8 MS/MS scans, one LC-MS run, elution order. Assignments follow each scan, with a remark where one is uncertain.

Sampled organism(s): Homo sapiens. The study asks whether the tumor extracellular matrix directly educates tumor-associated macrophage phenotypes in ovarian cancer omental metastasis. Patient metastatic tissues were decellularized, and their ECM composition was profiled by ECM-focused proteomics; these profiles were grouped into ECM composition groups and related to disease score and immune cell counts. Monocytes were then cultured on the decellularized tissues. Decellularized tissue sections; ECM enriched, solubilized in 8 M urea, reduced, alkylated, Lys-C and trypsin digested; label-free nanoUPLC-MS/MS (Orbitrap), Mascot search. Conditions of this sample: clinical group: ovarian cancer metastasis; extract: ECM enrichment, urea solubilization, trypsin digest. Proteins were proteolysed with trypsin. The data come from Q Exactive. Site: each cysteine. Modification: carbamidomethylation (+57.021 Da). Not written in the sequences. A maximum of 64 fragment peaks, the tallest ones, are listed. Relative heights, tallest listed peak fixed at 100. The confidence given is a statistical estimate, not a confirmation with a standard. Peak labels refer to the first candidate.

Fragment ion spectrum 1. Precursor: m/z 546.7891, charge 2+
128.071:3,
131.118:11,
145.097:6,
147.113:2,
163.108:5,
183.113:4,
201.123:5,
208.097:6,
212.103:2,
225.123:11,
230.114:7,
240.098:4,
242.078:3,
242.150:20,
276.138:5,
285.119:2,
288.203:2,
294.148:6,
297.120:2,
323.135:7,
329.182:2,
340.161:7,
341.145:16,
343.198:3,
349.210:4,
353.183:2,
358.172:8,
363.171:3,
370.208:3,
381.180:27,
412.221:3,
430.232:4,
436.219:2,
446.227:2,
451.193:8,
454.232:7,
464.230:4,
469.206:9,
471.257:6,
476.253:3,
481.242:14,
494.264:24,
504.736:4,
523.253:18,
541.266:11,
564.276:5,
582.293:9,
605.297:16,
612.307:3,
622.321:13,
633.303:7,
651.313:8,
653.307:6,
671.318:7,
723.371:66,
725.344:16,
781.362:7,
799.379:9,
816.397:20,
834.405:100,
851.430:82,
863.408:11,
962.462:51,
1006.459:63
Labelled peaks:
| m/z | ion |
|---|---|
| 147.113 | y1 +K |
| 294.148 | y2 +M[Oxidation] |
| 381.180 | y3 +S |
| 494.264 | y4 +L |
| 622.321 | y5 +Q |
| 723.371 | y6 +T |
| 851.430 | y7 +Q |
| 242.150 | b2 +LQ |
| 370.208 | b3 +Q |
| 471.257 | b4 +T |
| 276.138 | y2-H2O |
| 363.171 | y3-H2O |
| 476.253 | y4-H2O |
| 605.297 | y5-NH3 |
| 834.405 | y7-NH3 |
| 962.462 | y8-NH3 |
| 481.242 | y8-H2O²⁺ |
| 225.123 | b2-NH3 |
| 353.183 | b3-NH3 |
| 454.232 | b4-NH3 |
| 582.293 | b5-NH3 |
| 183.113 | LS-H2O internal |
| 201.123 | LS internal |
| 212.103 | QT-H2O internal |
| 230.114 | QT internal |
| 329.182 | QLS internal |
| 340.161 | QQT-H2O internal |
| 343.198 | TQL internal |
| 358.172 | QQT internal |
| 430.232 | TQLS internal |
Candidate: LQQTQLSM[Oxidation]K 99%
Formula: C45H81N13O16S; Mass error: -0.8 ppm; Explained intensity: 64%; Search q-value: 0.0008; Cleavage: one end was not made by the enzyme

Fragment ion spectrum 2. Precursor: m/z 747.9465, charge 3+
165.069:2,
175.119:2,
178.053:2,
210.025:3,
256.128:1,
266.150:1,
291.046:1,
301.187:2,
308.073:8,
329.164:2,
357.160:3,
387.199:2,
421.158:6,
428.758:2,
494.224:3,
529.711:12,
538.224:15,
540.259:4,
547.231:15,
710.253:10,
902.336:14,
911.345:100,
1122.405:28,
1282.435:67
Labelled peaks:
| m/z | ion |
|---|---|
| 175.119 | y1 +R |
| 387.199 | y3 +PD |
| 547.231 | y4 +C |
| 1122.405 | y9 |
| 1282.435 | y10 +C |
| 710.253 | y11²⁺ +H |
| 911.345 | y15²⁺ |
| 308.073 | b2 +M[Oxidation]C |
| 421.158 | b3 +I |
| 902.336 | y15-H2O²⁺ |
| 357.160 | b3-CH4SO |
| 256.128 | PAS internal |
| 540.259 | PASFH internal |
Candidate: M[Oxidation]CIPASFHCDEESDCPDR 90%
Formula: C88H132N26O35S4; Mass error: -2.4 ppm; Explained intensity: 85%; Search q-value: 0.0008; Cleavage: one end was not made by the enzyme

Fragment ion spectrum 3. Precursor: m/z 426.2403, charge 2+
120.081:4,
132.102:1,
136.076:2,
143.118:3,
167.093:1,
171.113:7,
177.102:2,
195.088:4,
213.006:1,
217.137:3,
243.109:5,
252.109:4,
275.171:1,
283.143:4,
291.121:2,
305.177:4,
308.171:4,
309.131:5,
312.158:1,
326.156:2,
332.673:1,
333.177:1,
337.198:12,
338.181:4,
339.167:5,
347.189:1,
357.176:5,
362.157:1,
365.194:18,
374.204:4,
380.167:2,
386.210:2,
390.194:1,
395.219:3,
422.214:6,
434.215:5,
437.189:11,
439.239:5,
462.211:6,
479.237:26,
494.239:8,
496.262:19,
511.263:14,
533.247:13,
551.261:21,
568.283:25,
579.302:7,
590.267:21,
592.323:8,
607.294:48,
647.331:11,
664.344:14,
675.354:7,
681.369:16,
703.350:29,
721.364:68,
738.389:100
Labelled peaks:
| m/z | ion |
|---|---|
| 132.102 | y1 +I |
| 374.204 | y3 +NQ |
| 511.263 | y4 +H |
| 568.283 | y5 +G |
| 681.369 | y6 +L |
| 738.389 | y7 +G |
| 171.113 | b2 +LG |
| 592.323 | b6 |
| 357.176 | y3-NH3 |
| 494.239 | y4-NH3 |
| 551.261 | y5-NH3 |
| 664.344 | y6-NH3 |
| 332.673 | y6-NH3²⁺ |
| 721.364 | y7-NH3 |
| 703.350 | b7-NH3 |
| 143.118 | a2 |
| 167.093 | GH-CO internal |
| 195.088 | GH internal |
| 243.109 | NQ internal |
| 252.109 | HN internal |
| 308.171 | LGH internal |
| 309.131 | GHN internal |
| 365.194 | GLGH internal |
| 380.167 | HNQ internal |
| 422.214 | LGHN internal |
| 437.189 | GHNQ internal |
Candidate: LGLGHNQI 99%
Formula: C37H62N12O11; Mass error: -0.1 ppm; Explained intensity: 63%; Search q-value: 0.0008; Cleavage: one end was not made by the enzyme

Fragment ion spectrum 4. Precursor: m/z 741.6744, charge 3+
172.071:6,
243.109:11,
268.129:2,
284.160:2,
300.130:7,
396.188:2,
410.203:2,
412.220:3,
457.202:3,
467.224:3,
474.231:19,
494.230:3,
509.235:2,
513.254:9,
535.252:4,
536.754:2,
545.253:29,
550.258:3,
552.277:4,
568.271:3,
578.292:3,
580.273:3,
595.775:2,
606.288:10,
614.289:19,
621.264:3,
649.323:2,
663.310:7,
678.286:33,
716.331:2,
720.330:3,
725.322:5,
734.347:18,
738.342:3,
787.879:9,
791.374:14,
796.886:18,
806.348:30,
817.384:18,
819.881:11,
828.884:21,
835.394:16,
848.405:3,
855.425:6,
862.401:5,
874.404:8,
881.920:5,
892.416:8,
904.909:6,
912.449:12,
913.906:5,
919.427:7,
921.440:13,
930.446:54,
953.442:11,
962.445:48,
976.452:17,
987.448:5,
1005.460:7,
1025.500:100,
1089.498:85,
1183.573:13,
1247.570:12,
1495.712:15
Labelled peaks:
| m/z | ion |
|---|---|
| 474.231 | y4 |
| 621.264 | y5 +M[Oxidation] |
| 678.286 | y6 +G |
| 806.348 | y7 +Q |
| 919.427 | y8 +L |
| 976.452 | y9 +G |
| 1089.498 | y10 +P[Oxidation] |
| 545.253 | y10²⁺ |
| 457.202 | b6 |
| 1247.570 | b15 |
| 614.289 | y6-CH4SO |
| 912.449 | y9-CH4SO |
| 1025.500 | y10-CH4SO |
| 513.254 | y10-CH4SO²⁺ |
| 962.445 | b12-H2O |
| 268.129 | GPP[Oxidation] internal |
| 284.160 | P[Oxidation]GL internal |
| 396.188 | QGPP[Oxidation] internal |
| 412.220 | P[Oxidation]GLQ internal |
| 467.224 | PP[Oxidation]GAQ internal |
| 509.235 | P[Oxidation]AGPP[Oxidation]G internal |
Candidate: GASGP[Oxidation]AGPP[Oxidation]GAQGPP[Oxidation]GLQGM[Oxidation]P[Oxidation]GER 15%; alternatively GASGPAGP[Oxidation]P[Oxidation]GAQGPP[Oxidation]GLQGM[Oxidation]P[Oxidation]GER 10%; alternatively GASGPAGPP[Oxidation]GAQGP[Oxidation]P[Oxidation]GLQGM[Oxidation]P[Oxidation]GER 10%; alternatively something else 65%
Localization is not certain.

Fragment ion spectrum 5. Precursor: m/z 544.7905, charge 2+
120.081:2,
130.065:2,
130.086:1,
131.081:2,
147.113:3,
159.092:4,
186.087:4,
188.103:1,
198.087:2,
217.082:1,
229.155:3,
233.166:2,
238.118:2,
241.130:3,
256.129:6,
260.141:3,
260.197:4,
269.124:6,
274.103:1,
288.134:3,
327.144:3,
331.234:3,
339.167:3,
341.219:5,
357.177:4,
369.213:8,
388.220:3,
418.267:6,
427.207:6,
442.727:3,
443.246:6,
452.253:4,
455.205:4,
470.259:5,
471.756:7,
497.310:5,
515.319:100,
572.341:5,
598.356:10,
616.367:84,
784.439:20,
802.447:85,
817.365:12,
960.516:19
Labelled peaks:
| m/z | ion |
|---|---|
| 147.113 | y1 +K |
| 260.197 | y2 +L |
| 331.234 | y3 +A |
| 418.267 | y4 +S |
| 515.319 | y5 +P |
| 616.367 | y6 +T |
| 802.447 | y7 +W |
| 452.253 | y8²⁺ +T |
| 960.516 | y9 +G |
| 186.087 | b3 +AGG |
| 130.086 | y1-NH3 |
| 497.310 | y5-H2O |
| 598.356 | y6-H2O |
| 784.439 | y7-H2O |
| 443.246 | y8-H2O²⁺ |
| 471.756 | y9-H2O²⁺ |
| 269.124 | b4-H2O |
| 455.205 | b5-H2O |
| 238.118 | PSA-H2O internal |
| 256.129 | PSA internal |
| 260.141 | TW-CO internal |
| 288.134 | TW internal |
| 357.177 | TPSA internal |
| 369.213 | PSAL internal |
| 159.092 | immonium W |
Candidate: AGGTWTPSALK 99%
Formula: C49H77N13O15; Mass error: +0.2 ppm; Explained intensity: 86%; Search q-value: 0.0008; Cleavage: one end was not made by the enzyme

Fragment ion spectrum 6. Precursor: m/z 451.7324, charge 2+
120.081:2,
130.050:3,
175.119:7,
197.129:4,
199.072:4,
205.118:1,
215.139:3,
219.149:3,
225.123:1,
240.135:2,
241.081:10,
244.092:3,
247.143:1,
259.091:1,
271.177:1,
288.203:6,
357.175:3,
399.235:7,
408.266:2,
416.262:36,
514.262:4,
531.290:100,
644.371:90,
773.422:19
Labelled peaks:
| m/z | ion |
|---|---|
| 175.119 | y1 +R |
| 288.203 | y2 +L |
| 416.262 | y3 +Q |
| 531.290 | y4 +D |
| 644.371 | y5 +I |
| 773.422 | y6 +E |
| 259.091 | b2 +EE |
| 271.177 | y2-NH3 |
| 399.235 | y3-NH3 |
| 514.262 | y4-NH3 |
| 241.081 | b2-H2O |
| 244.092 | DQ internal |
| 357.175 | IDQ internal |
Candidate: EEIDQLR 95%; alternatively EEIQEVR 5%
More than one peptide fits the precursor and some of the fragments.
Formula: C37H63N11O15; Mass error: -0.3 ppm; Explained intensity: 91%; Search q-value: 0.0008; Cleavage: one end was not made by the enzyme

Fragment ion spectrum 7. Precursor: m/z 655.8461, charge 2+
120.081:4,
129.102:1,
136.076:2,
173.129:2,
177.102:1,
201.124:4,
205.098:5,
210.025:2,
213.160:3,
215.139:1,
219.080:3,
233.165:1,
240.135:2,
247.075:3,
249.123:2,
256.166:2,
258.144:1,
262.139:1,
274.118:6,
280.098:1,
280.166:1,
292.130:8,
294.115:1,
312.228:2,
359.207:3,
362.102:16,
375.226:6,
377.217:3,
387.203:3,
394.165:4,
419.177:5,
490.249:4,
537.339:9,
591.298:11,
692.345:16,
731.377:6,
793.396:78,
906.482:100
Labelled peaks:
| m/z | ion |
|---|---|
| 262.139 | y2 +DK |
| 375.226 | y3 +I |
| 490.249 | y4 +D |
| 591.298 | y5 +T |
| 692.345 | y6 +T |
| 793.396 | y7 +T |
| 906.482 | y8 +L |
| 205.098 | b2 +FG |
| 292.130 | b3 +S |
| 129.102 | y1-H2O |
| 274.118 | b3-H2O |
| 387.203 | b4-H2O |
| 177.102 | a2 |
| 173.129 | SI-CO internal |
| 201.124 | SI internal |
| 215.139 | LT internal |
| 240.135 | GSI-H2O internal |
| 258.144 | GSI internal |
| 419.177 | TTTD internal |
| 120.081 | immonium F |
Candidate: FGSILTTTDIDK 99%
Formula: C58H95N13O21; Mass error: +0.8 ppm; Explained intensity: 80%; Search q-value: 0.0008; Cleavage: one end was not made by the enzyme

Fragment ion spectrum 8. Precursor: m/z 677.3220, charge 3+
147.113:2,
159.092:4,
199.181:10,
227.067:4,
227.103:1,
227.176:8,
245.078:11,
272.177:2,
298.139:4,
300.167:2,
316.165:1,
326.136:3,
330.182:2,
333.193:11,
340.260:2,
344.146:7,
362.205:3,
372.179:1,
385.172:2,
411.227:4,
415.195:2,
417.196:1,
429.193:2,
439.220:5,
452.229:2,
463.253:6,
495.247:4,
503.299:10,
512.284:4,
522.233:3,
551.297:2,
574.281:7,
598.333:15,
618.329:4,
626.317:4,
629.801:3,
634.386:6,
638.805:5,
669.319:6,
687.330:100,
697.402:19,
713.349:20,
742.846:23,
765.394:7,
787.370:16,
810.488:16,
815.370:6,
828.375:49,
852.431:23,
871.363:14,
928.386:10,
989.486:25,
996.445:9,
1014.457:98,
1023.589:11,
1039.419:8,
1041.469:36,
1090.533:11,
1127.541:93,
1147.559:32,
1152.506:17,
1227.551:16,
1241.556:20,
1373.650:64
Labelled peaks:
| m/z | ion |
|---|---|
| 147.113 | y1 +K |
| 333.193 | y2 +W |
| 503.299 | y4 +GI |
| 618.329 | y5 +D |
| 765.394 | y6 +F |
| 852.431 | y7 +S |
| 989.486 | y8 +H |
| 495.247 | y8²⁺ |
| 1090.533 | y9 +T |
| 1147.559 | y10 +G |
| 574.281 | y10²⁺ |
| 638.805 | y11²⁺ +E |
| 1373.650 | y12 +P |
| 687.330 | y12²⁺ |
| 787.370 | y14²⁺ +AE |
| 245.078 | b2 +ED |
| 344.146 | b3 +V |
| 1041.469 | b10 |
| 316.165 | y2-NH3 |
| 629.801 | y11-H2O²⁺ |
| 742.846 | y13-H2O²⁺ |
| 227.067 | b2-H2O |
| 326.136 | b3-H2O |
| 439.220 | b4-H2O |
| 227.103 | EP internal |
| 298.139 | AEP internal |
| 385.172 | PEGT internal |
| 411.227 | IAEP internal |
| 522.233 | PEGTH internal |
| 159.092 | immonium W |
Candidate: EDVIAEPEGTHSFDGIWK 99%
Formula: C91H132N22O31; Mass error: +0.6 ppm; Explained intensity: 47%; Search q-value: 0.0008; Cleavage: one end was not made by the enzyme